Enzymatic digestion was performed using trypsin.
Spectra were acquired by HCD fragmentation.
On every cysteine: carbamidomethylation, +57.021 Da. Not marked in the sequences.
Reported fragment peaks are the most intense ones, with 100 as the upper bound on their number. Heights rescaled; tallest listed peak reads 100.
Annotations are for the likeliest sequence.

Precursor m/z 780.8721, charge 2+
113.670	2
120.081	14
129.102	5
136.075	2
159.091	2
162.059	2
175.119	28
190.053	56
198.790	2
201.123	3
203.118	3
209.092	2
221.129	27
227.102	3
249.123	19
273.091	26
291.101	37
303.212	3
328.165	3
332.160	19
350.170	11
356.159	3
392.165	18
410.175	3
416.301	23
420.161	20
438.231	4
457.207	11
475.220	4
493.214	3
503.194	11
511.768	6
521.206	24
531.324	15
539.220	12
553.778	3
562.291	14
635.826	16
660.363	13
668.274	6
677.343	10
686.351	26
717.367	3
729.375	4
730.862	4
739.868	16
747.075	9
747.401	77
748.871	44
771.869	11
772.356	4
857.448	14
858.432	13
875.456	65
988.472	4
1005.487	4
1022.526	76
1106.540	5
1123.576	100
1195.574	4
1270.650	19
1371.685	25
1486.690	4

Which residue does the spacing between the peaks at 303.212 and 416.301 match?
The spacing of 113.089 matches leucine or isoleucine (L/I), whose residue mass is 113.084.

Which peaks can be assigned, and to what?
{"175.119": "y1+ +R", "303.212": "y2+ +K", "416.301": "y3+ +L", "531.324": "y4+ +D", "660.363": "y5+ +E", "747.401": "y6+ +S", "875.456": "y7+ +Q", "438.231": "y7++", "1022.526": "y8+ +F", "511.768": "y8++", "1123.576": "y9+ +T", "562.291": "y9++", "1270.650": "y10+ +F", "635.826": "y10++", "1371.685": "y11+ +T", "686.351": "y11++", "190.053": "b1+ +[Acetyl]-M[Oxidation]", "291.101": "b2+ +T", "539.220": "b4+ +FT", "857.448": "y7-H2O+", "858.432": "y7-NH3+", "1005.487": "y8-NH3+", "1106.540": "y9-NH3+", "553.778": "y9-NH3++", "677.343": "y11-H2O++", "227.102": "b2-CH4SO+", "273.091": "b2-H2O+", "420.161": "b3-H2O+", "475.220": "b4-CH4SO+", "521.206": "b4-H2O+", "668.274": "b5-H2O+", "162.059": "a1+", "410.175": "a3+", "748.871": "prec-CH4SO++", "771.869": "prec-H2O++", "772.356": "prec-NH3++", "221.129": "int TF-CO", "249.123": "int TF", "332.160": "int TFT-H2O", "350.170": "int TFT", "120.081": "immonium F"}

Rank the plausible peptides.
[Acetyl]-M[Oxidation]TFTFQSEDLKR
Assignment confidence: almost certain